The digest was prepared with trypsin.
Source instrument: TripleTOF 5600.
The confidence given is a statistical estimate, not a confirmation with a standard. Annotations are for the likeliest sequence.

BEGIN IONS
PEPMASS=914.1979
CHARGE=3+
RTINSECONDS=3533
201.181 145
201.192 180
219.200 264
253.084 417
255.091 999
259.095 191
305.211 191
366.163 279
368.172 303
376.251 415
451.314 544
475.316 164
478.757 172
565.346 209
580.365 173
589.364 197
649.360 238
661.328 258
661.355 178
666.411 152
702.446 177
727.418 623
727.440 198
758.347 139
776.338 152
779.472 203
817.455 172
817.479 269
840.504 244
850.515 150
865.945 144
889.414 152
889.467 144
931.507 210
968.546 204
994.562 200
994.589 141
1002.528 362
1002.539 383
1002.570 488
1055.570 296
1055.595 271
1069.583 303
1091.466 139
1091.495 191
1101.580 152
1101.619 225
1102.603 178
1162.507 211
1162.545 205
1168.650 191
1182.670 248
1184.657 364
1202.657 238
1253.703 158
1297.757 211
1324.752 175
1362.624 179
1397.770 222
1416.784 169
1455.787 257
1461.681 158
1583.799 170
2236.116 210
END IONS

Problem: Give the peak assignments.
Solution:
451.314 y1 +K(itraq8)
580.365 y2 +E
727.440 y3 +F
840.504 y4 +I
1055.595 y6 +SQ
1324.752 y9 +GVI
376.251 b1 +(itraq8)-A
475.316 b2 +V
589.364 b3 +N
702.446 b4 +I
817.479 b5 +D
931.507 b6 +N
1002.539 b7 +A
1101.619 b8 +V
1202.657 b9 +T
1416.784 b11 +LT
1184.657 b9-H2O
1297.757 b10-H2O
1455.787 b12-H2O
305.211 tag ion

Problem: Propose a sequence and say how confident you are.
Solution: (itraq8)-AVNIDNAVTLTGVISQIFEK(itraq8) (0.99)

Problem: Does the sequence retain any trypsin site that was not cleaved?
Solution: Count: 0.

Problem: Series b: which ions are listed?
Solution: b1, b2, b3, b4, b5, b6, b7, b8, b9 and b11.

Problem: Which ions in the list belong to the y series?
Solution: y1, y2, y3, y4, y6 and y9.